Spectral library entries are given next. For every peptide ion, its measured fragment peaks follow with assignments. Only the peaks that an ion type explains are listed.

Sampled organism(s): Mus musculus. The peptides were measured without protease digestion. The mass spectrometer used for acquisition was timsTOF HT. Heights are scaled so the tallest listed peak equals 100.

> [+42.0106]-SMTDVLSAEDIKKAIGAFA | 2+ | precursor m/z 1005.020
344.128 11% "b(3)-H2O+"
403.147 8% "int(SAED)"
449.168 6% "a(4)+"
459.151 33% "b(4)-H2O+"
477.162 70% "b(4)+"
549.307 22% "y(6)+"
558.229 7% "b(5)-H2O+"
576.232 100% "b(5)+"
677.399 8% "y(7)+"
689.318 35% "b(6)+"
757.881 11% "b(14)-NH3++"
758.345 14% "b(7)-H2O+"
766.942 9% "y(15)++"
776.361 15% "b(7)+"
805.486 23% "y(8)+"
822.919 13% "b(15)++"
829.371 9% "b(8)-H2O+"
851.437 9% "b(16)++"
886.971 8% "b(17)++"
918.586 8% "y(9)+"
951.972 8% "b(18)-NH3++"
960.499 8% "b(18)++"
976.414 9% "b(9)+"
996.510 10% "precursor-NH3++"
1162.635 7% "y(11)+"
1302.686 7% "y(13)-H2O+"
1320.703 9% "y(13)+"
Confidence: firm, 99%

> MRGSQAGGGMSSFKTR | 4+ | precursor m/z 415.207
271.120 9% "b(2)-NH3+"
276.167 17% "y(2)+"
317.176 9% "a(3)+"
319.684 4% "y(5)++"
327.157 3% "b(3)-H2O+"
345.170 4% "b(3)+"
354.199 3% "y(6)-H2O++"
363.201 20% "y(6)++"
404.205 15% "a(4)+"
404.263 25% "y(3)+"
419.717 4% "y(7)-H2O++"
428.721 20% "y(7)++"
432.202 24% "b(4)+"
457.234 15% "y(8)++"
476.733 3% "y(9)-H2O++"
485.745 28% "y(9)++"
505.243 5% "y(10)-H2O++"
505.747 6% "y(10)-H2O++ iso1"
514.253 29% "y(10)++"
532.268 51% "a(5)+"
534.309 3% "y(4)-NH3+"
542.256 7% "b(5)-H2O+"
551.333 31% "y(4)+"
560.261 42% "b(5)+"
638.358 47% "y(5)+"
707.386 6% "y(6)-H2O+"
708.368 5% "y(6)-NH3+"
725.394 100% "y(6)+"
728.309 3% "b(8)-NH3+"
856.434 10% "y(7)+"
Confidence: good, 90%

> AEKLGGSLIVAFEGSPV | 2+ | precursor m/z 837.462
215.137 100% "y(2)+"
341.188 12% "y(4)-H2O+"
359.192 12% "y(4)+"
442.266 22% "b(4)+"
484.790 15% "b(10)++"
488.239 18% "y(5)+"
520.315 13% "b(11)++"
593.842 8% "b(12)++"
617.298 8% "y(6)-H2O+"
635.304 37% "y(6)+"
706.344 23% "y(7)+"
721.892 9% "b(15)-NH3++"
728.424 8% "y(15)-H2O++"
730.389 10% "b(15)++"
756.427 45% "b(8)+"
778.918 8% "b(16)++"
805.407 31% "y(8)+"
828.452 15% "precursor-H2O++"
828.957 34% "precursor-NH3++"
869.510 47% "b(9)+"
968.582 23% "b(10)+"
1039.613 14% "b(11)+"
1040.611 16% "b(11)+ iso1"
1459.764 13% "b(15)+"
Confidence: firm, 99%